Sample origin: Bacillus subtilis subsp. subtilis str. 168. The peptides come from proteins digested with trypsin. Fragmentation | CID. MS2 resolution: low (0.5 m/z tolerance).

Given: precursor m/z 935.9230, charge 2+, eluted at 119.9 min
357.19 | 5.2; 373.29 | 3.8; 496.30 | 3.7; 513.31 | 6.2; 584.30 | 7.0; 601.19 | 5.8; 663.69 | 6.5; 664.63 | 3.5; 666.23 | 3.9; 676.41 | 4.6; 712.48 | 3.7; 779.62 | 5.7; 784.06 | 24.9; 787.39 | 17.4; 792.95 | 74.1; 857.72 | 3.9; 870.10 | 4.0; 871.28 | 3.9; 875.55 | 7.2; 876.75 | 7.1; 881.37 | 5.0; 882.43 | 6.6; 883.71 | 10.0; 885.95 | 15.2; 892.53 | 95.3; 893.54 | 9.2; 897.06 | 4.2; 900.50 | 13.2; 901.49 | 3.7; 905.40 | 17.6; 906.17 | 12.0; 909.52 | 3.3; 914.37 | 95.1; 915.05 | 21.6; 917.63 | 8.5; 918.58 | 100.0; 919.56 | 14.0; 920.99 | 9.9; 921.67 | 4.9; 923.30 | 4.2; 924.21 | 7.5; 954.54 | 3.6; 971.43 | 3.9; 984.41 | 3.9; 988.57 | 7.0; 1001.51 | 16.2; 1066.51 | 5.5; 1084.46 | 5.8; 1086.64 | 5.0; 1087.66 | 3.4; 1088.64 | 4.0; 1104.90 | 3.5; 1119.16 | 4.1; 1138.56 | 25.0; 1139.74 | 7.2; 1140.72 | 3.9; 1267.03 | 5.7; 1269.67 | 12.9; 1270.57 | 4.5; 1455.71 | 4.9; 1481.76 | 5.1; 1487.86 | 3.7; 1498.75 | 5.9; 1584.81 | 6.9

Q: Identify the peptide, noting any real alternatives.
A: (carb)-GWPSMMHTIWNNPEK
How sure: 0.85
Close rivals: something unlisted (0.15)

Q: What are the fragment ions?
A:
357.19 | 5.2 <?>; 373.29 | 3.8 <y(3)>; 496.30 | 3.7 <?>; 513.31 | 6.2 <?>; 584.30 | 7.0 <?>; 601.19 | 5.8 <y(5)>; 663.69 | 6.5 <?>; 664.63 | 3.5 <?>; 666.23 | 3.9 <?>; 676.41 | 4.6 <?>; 712.48 | 3.7 <?>; 779.62 | 5.7 <?>; 784.06 | 24.9 <y(13)-18^2>; 787.39 | 17.4 <y(6)>; 792.95 | 74.1 <y(13)^2>; 857.72 | 3.9 <?>; 870.10 | 4.0 <?>; 871.28 | 3.9 <?>; 875.55 | 7.2 <?>; 876.75 | 7.1 <?>; 881.37 | 5.0 <?>; 882.43 | 6.6 <y(7)-18>; 883.71 | 10.0 <?>; 885.95 | 15.2 <y(14)^2>; 892.53 | 95.3 <?>; 893.54 | 9.2 <?>; 897.06 | 4.2 <?>; 900.50 | 13.2 <y(7)>; 901.49 | 3.7 <y(7) M+1>; 905.40 | 17.6 <?>; 906.17 | 12.0 <?>; 909.52 | 3.3 <?>; 914.37 | 95.1 <?>; 915.05 | 21.6 <?>; 917.63 | 8.5 <?>; 918.58 | 100.0 <?>; 919.56 | 14.0 <?>; 920.99 | 9.9 <?>; 921.67 | 4.9 <?>; 923.30 | 4.2 <?>; 924.21 | 7.5 <?>; 954.54 | 3.6 <?>; 971.43 | 3.9 <b(8)>; 984.41 | 3.9 <y(8)-17>; 988.57 | 7.0 <?>; 1001.51 | 16.2 <y(8)>; 1066.51 | 5.5 <b(9)-18>; 1084.46 | 5.8 <b(9)>; 1086.64 | 5.0 <?>; 1087.66 | 3.4 <?>; 1088.64 | 4.0 <?>; 1104.90 | 3.5 <?>; 1119.16 | 4.1 <?>; 1138.56 | 25.0 <y(9)>; 1139.74 | 7.2 <y(9) M+1>; 1140.72 | 3.9 <?>; 1267.03 | 5.7 <?>; 1269.67 | 12.9 <y(10)>; 1270.57 | 4.5 <b(10)>; 1455.71 | 4.9 <?>; 1481.76 | 5.1 <b(12)-17>; 1487.86 | 3.7 <?>; 1498.75 | 5.9 <b(12)>; 1584.81 | 6.9 <y(13)>

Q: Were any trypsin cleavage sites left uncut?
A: Missed cleavages: none.

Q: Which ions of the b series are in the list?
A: b8, b9, b10 and b12.

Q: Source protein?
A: Acetyl-coenzyme A synthetase (acsA, P39062), residues 411 to 425.

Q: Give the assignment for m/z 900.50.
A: The identity of the m/z 900.50 peak is y(7): the last 7 residues (IWNNPEK), charge 1+.